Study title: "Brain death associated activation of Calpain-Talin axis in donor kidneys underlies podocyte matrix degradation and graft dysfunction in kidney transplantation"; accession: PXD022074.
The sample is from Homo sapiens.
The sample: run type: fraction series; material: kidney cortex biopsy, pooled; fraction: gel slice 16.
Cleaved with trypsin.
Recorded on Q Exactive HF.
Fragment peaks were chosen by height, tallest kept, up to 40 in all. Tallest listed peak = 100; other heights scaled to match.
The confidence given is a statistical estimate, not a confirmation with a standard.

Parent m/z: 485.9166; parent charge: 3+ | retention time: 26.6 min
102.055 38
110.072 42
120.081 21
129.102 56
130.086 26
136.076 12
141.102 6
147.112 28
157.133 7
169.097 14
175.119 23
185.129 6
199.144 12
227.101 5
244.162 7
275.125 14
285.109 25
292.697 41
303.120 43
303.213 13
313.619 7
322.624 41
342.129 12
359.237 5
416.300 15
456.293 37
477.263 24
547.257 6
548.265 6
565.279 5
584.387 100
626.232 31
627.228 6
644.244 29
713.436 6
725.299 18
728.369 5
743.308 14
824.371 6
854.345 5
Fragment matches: 584.387 (y5), 129.102 (y1-H2O), 303.120 (b2), 110.072 (immonium H), 292.697 (y5++), 322.624 (b5++), 102.055 (immonium E), 626.232 (b5-H2O), 644.244 (b5), 147.112 (y1), 130.086 (y1-NH3), 285.109 (b2-H2O), 725.299 (b6-H2O), 416.300 (y3), 743.308 (b6), 169.097 (internal PA), 275.125 (a2), 303.213 (y2), 342.129 (internal PED), 313.619 (b5-H2O++), 157.133 (internal AL-CO), 141.102 (internal PA-CO), 713.436 (y6), 185.129 (internal AL), 728.369 (precursor++), 854.345 (b7-H2O), 227.101 (internal PE)
ID: [Formyl]-HHPEDVEPALRK [good]
Formula: C63H98N20O20
Monoisotopic mass: 1454.7266 Da
Precursor error: +0.9 ppm
Intensity explained: 79%
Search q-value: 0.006
Organism: Homo sapiens
Residues the ladder does not order: H1-H2, P3-D5, P8-A9